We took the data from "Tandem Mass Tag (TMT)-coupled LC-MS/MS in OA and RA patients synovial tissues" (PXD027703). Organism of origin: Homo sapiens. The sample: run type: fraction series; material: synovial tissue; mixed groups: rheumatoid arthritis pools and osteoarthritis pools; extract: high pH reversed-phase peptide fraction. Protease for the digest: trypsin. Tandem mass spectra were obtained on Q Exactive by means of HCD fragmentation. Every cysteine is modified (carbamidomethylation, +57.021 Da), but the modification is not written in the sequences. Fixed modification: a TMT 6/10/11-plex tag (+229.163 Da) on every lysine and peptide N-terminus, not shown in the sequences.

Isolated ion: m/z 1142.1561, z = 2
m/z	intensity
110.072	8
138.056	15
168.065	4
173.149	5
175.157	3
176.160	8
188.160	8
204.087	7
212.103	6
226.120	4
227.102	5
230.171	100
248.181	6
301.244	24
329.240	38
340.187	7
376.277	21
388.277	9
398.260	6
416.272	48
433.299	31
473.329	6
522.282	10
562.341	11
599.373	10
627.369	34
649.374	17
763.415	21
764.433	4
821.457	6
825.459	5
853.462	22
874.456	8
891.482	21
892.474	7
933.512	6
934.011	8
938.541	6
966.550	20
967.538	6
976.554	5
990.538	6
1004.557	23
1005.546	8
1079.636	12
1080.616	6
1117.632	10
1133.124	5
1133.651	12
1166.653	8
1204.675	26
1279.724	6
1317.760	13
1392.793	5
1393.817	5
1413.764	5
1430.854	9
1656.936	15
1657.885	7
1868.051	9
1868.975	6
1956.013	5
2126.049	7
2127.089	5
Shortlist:
#1 VSPNPELLSLLQNSEGK (99%)
Mods: only the fixed ones | Molecular formula: C95[13C]8H173N23[15N]2O32 | Bonds covered: 14 of 16 | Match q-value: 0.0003 | From protein: Synaptopodin-2 (SYNPO2, Q9UMS6) | Position in protein: 704-720 | Species: Homo sapiens | Observed mass: 2282.298 Da | Order not shown by the fragments: P3-N4, P5-E6
Marked peaks: 212.103 internal-PN; 227.102 internal-PE; 230.171 cleaved tag; 301.244 a1; 329.240 b1; 340.187 internal-PEL; 376.277 y1; 388.277 a2; 398.260 b2-H2O; 416.272 b2; 433.299 y2; 562.341 y3; 599.373 a4; 627.369 b4; 649.374 y4; 763.415 y5; 853.462 b6; 874.456 y6-NH3; 891.482 y6; 966.550 b7; 1004.557 y7; 1079.636 b8; 1117.632 y8; 1133.651 parent-NH3^2; 1166.653 b9; 1204.675 y9; 1317.760 y10; 1430.854 y11; 1656.936 y13; 1868.051 y15